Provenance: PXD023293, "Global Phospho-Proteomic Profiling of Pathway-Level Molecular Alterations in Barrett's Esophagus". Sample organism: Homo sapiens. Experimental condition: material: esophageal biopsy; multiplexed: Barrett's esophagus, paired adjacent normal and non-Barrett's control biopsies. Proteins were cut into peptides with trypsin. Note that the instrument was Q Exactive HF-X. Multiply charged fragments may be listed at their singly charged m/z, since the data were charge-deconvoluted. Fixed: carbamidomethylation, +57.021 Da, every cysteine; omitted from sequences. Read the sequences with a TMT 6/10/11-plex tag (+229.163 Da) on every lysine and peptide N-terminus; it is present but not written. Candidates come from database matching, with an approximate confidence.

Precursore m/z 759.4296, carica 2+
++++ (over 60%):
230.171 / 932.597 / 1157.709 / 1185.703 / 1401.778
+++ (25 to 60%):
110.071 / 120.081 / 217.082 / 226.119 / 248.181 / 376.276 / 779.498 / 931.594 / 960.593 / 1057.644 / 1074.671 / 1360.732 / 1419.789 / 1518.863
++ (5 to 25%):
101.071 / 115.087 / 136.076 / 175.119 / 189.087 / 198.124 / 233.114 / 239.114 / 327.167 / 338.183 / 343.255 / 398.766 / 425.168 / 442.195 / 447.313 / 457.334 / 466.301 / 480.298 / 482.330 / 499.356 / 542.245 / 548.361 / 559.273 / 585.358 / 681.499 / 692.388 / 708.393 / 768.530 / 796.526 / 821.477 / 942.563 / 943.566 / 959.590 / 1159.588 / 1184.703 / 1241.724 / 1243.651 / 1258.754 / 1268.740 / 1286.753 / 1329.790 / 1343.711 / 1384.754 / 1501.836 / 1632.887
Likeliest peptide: LRPLSYPQTDV, 0.80
Measured neutral mass: 1516.845 Da
Ions assigned: 230.171 is intact tag; 931.594 is a6+; 779.498 is b5-NH3+; 136.076 is Imm-Y; 768.530 is a5+; 559.273 is y5+; 959.590 is b6+; 1184.703 is b8+; 796.526 is b5+; 482.330 is b2-NH3+; 499.356 is b2+; 233.114 is y2+; 480.298 is b6++; 542.245 is y5-NH3+; 343.255 is b1+; 101.071 is Imm-Q; 942.563 is b6-NH3+; 398.766 is b5++